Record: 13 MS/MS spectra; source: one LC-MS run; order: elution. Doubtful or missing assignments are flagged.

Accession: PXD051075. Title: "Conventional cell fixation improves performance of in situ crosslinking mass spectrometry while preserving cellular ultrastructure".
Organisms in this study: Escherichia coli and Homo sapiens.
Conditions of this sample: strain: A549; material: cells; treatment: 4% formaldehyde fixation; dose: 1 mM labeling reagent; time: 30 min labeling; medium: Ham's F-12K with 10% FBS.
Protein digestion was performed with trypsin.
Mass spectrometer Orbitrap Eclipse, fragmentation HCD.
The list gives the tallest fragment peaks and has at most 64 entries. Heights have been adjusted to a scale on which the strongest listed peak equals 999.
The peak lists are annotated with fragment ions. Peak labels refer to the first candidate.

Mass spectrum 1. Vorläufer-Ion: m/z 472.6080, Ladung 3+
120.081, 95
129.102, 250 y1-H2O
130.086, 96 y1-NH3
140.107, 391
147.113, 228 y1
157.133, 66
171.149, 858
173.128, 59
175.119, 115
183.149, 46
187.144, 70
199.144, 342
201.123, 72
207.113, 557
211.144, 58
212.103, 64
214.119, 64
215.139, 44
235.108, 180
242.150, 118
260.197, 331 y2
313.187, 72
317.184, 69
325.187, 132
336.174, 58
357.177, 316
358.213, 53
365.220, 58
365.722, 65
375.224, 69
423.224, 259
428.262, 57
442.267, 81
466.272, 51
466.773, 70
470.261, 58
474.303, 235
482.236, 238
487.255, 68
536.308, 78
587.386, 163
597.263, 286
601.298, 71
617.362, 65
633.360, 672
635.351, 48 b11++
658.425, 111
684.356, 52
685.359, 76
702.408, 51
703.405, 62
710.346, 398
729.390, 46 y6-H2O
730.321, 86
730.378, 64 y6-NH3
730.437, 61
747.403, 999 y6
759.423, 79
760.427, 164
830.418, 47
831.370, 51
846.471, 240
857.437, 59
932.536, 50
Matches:
#1 AVLKWADGK[Propionyl]MIK: 40%
#2 another sequence or form: 60%

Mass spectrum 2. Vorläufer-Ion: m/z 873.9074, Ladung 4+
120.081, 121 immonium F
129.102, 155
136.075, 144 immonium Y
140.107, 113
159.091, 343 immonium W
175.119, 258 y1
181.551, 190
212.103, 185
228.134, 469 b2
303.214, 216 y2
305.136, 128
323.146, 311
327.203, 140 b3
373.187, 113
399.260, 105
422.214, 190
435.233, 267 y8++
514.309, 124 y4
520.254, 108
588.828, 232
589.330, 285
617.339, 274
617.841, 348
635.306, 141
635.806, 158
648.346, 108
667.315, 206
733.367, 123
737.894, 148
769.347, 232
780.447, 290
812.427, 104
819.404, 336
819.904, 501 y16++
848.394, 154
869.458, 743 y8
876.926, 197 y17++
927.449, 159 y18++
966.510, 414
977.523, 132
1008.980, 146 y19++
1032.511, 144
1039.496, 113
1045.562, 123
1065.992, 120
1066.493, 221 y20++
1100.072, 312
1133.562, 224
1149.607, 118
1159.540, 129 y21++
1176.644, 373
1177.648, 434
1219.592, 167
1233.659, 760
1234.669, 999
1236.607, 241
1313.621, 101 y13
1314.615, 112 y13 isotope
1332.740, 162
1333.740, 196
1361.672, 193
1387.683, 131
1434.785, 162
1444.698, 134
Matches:
#1 LNVFKNDQDTWDYTNPN[Deamidated]LSGQGDPGSNPNKR: 45%
#2 LNVFKNDQDTWDYTN[Deamidated]PNLSGQGDPGSNPNKR: 35%
#3 another sequence or form: 20%
The peaks do not settle the modification site.

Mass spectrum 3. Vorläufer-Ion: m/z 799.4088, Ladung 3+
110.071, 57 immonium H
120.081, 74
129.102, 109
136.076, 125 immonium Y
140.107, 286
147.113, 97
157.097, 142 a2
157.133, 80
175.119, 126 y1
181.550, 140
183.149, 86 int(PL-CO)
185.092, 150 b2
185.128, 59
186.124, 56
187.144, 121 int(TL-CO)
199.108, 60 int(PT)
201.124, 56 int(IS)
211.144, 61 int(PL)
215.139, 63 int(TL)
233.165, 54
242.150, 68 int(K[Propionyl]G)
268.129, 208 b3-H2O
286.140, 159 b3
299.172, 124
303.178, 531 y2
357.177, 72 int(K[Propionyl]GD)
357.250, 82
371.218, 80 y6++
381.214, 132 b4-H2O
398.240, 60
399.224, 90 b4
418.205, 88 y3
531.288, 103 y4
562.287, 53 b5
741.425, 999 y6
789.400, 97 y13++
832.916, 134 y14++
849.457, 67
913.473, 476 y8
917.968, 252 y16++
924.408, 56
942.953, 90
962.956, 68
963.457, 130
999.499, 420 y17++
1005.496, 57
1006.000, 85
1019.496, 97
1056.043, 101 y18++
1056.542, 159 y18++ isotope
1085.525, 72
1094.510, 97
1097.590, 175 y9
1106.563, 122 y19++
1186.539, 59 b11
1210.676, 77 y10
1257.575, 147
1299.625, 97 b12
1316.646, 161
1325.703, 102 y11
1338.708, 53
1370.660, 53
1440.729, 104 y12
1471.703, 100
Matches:
#1 SPTLYGISHDDLK[Propionyl]GDPLLDQR: 90%

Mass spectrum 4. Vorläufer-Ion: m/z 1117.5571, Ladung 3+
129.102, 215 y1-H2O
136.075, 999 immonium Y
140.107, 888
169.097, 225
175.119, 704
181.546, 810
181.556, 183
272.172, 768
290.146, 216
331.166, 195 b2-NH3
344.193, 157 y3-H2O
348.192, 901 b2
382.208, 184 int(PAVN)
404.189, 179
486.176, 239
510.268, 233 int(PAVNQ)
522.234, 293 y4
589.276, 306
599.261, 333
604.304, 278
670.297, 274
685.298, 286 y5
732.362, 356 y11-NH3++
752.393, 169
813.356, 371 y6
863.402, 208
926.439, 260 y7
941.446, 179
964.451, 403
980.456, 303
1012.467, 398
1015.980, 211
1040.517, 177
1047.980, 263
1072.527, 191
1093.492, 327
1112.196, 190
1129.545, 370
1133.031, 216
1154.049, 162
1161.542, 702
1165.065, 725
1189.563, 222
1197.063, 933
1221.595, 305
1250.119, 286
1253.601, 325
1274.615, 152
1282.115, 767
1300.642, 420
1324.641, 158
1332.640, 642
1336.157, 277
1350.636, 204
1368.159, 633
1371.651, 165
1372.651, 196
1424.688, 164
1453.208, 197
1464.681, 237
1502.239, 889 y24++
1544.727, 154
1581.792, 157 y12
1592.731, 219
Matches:
#1 YK[Propionyl]PAVNQIEC[Carbamidomethyl]HPYLTQEK[Propionyl]LIQYC[Carbamidomethyl]QSK: 40%
#2 another sequence or form: 60%

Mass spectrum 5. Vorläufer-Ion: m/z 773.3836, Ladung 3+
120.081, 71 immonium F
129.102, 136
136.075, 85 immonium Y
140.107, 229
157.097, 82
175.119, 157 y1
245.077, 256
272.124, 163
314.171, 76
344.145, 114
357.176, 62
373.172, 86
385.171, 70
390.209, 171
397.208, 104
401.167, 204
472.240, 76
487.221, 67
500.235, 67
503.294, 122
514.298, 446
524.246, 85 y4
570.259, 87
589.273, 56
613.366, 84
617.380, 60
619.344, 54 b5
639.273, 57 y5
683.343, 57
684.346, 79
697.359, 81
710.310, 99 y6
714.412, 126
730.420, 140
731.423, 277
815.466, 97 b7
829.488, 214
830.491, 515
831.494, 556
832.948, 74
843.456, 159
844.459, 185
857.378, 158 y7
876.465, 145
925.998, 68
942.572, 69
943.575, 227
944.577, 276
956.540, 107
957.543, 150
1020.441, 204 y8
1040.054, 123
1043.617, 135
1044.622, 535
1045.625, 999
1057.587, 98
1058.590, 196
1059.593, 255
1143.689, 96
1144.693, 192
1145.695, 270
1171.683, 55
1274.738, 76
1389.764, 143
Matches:
#1 VTYK[Propionyl]APVPTGEVYFADSFDR: 35%
#2 another sequence or form: 65%

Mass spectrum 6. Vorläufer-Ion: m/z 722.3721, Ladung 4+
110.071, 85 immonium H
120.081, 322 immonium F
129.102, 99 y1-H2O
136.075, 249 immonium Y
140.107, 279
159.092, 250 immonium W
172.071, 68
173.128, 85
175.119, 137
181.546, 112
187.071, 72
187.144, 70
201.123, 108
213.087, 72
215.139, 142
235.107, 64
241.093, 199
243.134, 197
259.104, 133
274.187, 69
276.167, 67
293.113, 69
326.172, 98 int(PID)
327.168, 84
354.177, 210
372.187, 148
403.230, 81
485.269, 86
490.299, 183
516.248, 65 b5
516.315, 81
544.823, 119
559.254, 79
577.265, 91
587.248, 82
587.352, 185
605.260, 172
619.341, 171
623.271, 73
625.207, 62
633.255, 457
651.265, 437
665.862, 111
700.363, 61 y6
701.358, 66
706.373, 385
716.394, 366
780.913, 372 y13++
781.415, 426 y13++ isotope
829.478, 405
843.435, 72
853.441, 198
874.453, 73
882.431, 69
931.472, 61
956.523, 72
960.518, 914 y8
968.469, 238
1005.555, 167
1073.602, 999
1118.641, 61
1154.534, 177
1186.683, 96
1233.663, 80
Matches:
#1 MPSLSPIDK[Propionyl]NWPSRPYLFLDSTHK at M+1: 40%
#2 another sequence or form: 60%

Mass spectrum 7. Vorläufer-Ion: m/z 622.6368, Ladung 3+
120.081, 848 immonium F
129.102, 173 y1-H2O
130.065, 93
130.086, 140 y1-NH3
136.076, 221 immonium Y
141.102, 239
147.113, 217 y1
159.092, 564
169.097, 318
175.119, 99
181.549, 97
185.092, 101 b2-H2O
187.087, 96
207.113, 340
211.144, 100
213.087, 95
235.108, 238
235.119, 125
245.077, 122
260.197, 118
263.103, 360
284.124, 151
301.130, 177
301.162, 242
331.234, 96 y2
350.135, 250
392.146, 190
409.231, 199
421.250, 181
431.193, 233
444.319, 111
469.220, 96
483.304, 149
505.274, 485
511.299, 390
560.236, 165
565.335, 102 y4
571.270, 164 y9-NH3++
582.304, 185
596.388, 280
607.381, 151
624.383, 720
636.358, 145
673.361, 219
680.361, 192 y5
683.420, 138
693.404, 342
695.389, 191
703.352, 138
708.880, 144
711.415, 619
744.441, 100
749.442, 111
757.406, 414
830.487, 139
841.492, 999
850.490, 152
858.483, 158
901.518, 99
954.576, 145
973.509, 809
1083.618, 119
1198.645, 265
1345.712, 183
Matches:
#1 TTGFGMIYDSLDYAK[Propionyl]K: 40%
#2 another sequence or form: 60%

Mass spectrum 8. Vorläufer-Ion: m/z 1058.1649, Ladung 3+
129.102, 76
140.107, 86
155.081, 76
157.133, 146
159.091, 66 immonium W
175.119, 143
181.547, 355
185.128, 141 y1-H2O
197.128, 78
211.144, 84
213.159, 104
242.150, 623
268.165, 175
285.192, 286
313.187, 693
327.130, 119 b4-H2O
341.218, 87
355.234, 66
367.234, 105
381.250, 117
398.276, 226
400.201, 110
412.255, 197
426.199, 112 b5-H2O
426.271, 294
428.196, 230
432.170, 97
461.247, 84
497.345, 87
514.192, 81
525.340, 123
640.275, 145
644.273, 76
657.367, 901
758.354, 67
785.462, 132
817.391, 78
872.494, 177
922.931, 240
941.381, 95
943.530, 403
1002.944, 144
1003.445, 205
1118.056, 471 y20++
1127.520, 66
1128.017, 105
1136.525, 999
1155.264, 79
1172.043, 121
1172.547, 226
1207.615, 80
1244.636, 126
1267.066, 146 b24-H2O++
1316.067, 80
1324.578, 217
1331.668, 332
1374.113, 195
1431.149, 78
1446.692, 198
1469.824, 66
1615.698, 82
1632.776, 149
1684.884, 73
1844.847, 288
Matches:
#1 GDATVSYEDPPTAKAAVEWFDGKDFQGSK[Propionyl]: 35%
#2 another sequence or form: 65%

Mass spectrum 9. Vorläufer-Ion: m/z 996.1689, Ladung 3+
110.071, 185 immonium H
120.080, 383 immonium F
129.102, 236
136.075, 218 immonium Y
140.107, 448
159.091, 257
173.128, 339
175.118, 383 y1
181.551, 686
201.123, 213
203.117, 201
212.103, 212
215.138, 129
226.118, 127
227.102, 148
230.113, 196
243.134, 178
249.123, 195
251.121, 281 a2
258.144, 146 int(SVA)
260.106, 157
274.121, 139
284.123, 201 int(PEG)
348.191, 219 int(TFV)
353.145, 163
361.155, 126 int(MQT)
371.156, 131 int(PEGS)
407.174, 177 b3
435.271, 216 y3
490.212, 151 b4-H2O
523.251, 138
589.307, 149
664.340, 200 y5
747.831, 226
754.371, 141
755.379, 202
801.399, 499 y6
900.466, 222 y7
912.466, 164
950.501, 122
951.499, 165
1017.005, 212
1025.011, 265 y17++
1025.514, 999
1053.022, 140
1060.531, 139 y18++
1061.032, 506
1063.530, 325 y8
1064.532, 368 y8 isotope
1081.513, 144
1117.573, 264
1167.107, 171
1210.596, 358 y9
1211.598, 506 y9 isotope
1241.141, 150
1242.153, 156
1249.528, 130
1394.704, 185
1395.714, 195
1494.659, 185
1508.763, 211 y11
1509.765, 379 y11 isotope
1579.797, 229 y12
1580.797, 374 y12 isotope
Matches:
#1 FMQTFVLAPEGSVANK[Propionyl]FYVHNDIFR: 90%

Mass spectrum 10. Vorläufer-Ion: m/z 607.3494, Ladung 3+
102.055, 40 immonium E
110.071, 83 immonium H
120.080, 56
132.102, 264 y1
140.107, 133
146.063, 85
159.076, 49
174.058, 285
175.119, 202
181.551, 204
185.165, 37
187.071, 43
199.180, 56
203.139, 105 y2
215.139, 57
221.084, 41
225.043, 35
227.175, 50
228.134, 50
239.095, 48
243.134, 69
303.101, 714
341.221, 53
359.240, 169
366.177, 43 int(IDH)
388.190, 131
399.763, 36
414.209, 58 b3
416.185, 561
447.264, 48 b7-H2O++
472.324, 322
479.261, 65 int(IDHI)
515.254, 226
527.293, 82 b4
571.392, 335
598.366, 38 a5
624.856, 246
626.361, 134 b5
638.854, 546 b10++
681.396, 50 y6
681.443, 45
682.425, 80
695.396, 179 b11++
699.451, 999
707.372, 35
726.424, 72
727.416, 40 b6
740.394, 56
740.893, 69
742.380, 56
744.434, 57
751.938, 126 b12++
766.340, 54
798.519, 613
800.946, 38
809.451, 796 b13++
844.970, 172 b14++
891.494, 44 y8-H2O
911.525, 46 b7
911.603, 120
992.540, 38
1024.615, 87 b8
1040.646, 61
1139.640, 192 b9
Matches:
#1 RQELVTK[Propionyl]IDHILDAL: 90%

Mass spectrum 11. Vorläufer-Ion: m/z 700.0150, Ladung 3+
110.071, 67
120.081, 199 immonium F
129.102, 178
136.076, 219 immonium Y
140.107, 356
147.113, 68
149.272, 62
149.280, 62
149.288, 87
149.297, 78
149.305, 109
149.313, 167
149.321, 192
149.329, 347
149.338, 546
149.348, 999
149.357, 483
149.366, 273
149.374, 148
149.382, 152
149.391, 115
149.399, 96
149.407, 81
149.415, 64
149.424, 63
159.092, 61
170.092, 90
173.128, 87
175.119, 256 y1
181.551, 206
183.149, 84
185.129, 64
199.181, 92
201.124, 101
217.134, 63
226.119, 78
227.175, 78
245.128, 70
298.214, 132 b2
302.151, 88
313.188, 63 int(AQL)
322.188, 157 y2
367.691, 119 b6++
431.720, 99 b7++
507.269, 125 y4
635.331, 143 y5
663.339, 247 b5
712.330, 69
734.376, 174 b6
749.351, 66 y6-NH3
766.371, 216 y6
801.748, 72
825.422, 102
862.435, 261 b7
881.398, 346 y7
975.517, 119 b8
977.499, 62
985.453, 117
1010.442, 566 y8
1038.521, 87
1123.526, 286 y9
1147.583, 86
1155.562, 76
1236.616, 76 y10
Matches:
#1 IK[Propionyl]SDYAQLLEDMQNAFR: 85%
#2 another sequence or form: 15%

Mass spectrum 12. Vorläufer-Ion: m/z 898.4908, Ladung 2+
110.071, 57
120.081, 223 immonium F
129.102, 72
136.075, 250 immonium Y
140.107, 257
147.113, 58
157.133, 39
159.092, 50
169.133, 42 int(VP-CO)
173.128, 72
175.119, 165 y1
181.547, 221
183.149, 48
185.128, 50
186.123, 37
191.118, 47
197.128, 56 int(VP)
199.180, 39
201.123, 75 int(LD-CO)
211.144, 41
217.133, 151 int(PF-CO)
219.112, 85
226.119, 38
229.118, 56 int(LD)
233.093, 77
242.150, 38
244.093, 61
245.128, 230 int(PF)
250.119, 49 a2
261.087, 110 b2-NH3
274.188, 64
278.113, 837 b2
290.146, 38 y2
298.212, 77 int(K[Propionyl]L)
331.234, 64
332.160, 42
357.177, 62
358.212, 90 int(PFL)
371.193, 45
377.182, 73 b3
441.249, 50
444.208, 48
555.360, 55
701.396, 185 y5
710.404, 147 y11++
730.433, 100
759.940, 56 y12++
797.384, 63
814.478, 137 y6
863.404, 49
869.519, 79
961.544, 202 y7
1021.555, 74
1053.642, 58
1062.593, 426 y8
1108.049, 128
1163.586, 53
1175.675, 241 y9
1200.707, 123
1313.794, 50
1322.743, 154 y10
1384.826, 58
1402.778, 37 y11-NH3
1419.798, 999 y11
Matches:
#1 YNVPFLTFINK[Propionyl]LDR: 85%
#2 another sequence or form: 15%

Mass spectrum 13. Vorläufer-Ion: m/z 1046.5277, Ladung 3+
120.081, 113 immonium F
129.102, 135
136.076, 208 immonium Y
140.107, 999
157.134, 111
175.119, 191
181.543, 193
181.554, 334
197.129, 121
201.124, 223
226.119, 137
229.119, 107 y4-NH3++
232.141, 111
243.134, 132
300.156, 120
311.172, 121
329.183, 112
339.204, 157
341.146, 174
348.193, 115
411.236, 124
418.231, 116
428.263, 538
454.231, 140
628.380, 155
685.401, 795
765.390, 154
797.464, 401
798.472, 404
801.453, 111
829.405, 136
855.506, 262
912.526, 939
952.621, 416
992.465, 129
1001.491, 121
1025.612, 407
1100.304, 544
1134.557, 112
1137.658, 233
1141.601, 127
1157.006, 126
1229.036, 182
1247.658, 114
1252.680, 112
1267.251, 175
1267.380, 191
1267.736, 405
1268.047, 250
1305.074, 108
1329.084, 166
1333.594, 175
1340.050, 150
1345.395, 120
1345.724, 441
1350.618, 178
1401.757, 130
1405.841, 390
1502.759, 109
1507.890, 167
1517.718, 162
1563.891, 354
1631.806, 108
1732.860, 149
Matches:
#1 SPASDTYIVFGEAKIEDLSQQAQLAAAEK[Propionyl] at M+1: 40%
#2 another sequence or form: 60%